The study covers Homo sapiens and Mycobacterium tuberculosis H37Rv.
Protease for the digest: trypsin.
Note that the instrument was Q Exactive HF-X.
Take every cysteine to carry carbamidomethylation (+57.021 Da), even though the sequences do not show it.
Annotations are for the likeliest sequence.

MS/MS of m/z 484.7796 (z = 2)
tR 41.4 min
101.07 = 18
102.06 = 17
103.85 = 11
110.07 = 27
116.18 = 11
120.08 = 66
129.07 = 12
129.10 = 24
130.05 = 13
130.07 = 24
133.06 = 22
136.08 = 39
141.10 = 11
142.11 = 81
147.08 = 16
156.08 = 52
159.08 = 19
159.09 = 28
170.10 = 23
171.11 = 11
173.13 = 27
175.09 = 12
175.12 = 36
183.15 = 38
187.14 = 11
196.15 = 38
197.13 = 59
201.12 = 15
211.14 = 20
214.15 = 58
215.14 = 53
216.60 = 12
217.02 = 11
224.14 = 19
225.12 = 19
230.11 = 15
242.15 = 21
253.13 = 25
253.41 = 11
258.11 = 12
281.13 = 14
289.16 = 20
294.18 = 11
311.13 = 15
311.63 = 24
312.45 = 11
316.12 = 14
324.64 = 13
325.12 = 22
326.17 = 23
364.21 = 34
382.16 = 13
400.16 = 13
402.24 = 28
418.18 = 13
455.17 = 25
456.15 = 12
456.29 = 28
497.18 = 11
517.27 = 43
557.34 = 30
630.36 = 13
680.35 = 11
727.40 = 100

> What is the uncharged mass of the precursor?
A neutral mass of 967.545 Da follows from (m/z − 1.00728) × 2.

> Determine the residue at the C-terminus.
Arginine, written R.

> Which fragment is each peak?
{"a1": 101.07, "y1": 175.12, "a2": 214.15, "b2-H2O": 224.14, "b2-NH3": 225.12, "b2": 242.15, "y3": 289.16, "internal PID": 326.17, "y7 2+": 364.21, "y4": 402.24, "y5": 517.27, "y6": 630.36, "y7": 727.40}

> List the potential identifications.
QLPIDLGGR
Chance of being right: 99%

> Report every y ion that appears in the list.
y1, y3, y4, y5, y6 and y7.

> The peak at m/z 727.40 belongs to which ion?
Peak m/z 727.40 -> y7: the last 7 residues (PIDLGGR), charge 1+.

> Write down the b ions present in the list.
b2.